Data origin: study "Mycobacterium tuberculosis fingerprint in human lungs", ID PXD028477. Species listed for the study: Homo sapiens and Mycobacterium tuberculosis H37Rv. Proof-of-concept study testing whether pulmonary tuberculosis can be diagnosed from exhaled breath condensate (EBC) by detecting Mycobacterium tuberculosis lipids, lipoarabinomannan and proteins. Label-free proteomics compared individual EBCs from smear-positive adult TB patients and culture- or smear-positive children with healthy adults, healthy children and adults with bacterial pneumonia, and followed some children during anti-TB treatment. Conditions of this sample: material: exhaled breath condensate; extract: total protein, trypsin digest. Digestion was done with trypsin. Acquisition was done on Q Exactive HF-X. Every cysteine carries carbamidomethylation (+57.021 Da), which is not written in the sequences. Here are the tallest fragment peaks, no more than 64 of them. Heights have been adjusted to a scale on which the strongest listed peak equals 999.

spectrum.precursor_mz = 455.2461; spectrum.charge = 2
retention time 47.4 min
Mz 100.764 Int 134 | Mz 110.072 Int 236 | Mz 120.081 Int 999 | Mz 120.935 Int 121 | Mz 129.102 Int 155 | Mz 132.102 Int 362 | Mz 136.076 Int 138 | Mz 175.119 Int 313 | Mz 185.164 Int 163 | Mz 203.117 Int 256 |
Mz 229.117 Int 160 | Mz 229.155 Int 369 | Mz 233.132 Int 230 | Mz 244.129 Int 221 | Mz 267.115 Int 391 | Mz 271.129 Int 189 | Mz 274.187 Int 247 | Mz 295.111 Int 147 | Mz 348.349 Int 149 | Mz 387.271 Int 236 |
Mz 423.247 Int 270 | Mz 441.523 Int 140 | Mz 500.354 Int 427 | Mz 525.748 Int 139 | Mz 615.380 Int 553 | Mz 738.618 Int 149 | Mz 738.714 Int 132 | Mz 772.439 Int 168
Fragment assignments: Imm-F 120.081, y1 175.119, internal-DL 229.117, a2 267.115, y2 274.187, b2 295.111, y3 387.271, parent-CH4SO++ 423.247, y4 500.354, y5 615.380
Peptide call: M(ox)FDLLVR (99%)
Mass error: -1.5 ppm
Matched intensity: 52%
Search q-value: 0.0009
Protein match: 2-isopropylmalate synthase (leuA, P9WQB3)
Residues: 98-104
Taxon: Mycobacterium tuberculosis